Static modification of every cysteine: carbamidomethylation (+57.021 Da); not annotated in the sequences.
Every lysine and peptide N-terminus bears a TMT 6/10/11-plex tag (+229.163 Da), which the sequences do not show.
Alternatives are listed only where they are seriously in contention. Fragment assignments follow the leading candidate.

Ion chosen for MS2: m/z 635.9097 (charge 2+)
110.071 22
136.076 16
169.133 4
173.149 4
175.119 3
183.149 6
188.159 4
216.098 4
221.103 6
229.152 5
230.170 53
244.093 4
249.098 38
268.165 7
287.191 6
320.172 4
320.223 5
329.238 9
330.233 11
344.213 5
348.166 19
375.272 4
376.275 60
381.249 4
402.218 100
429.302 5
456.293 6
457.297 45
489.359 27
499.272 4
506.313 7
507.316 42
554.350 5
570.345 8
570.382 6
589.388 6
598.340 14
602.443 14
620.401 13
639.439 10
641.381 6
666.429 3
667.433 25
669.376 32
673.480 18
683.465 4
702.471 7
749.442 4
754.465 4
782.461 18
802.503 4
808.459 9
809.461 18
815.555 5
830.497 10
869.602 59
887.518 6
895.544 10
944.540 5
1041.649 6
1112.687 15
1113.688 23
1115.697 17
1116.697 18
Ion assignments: 230.170 intact tag; 268.165 int. PVA; 287.191 b(1); 376.275 y(1); 381.249 int. PVAI; 402.218 b(2); 489.359 y(2); 499.272 b(3); 570.345 a(4); 598.340 b(4); 602.443 y(3); 641.381 a(5); 669.376 b(5); 673.480 y(4); 754.465 a(6); 782.461 b(6); 869.602 y(6); 895.544 b(7)
Putative peptide: GDPVAILK
Certainty: 99%
Chemical formula: C53[13C]8H105N11[15N]2O15; Explained intensity: 47%; Backbone bonds with an ion: 7 of 7; Protein: Ribosome-binding protein 1 (Rrbp1, Q99PL5); Position in protein: 895-902
Probable second peptide in the scan: VQPIYGGTNEIMK, charge 3, m/z 636.69; its peaks: 457.297 b(2); 507.316 y(2); 554.350 b(3); 620.401 y(3); 667.433 b(4); 749.442 y(4); 830.497 b(5); 887.518 b(6); 944.540 b(7)

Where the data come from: The sample under study is from Mus musculus. Sample conditions: strain: C57BL/6N; sex: male and female mixed in TMT set. The enzyme used for digestion was trypsin. Peptides were fragmented with HCD and the spectra were recorded on Orbitrap Exploris 240.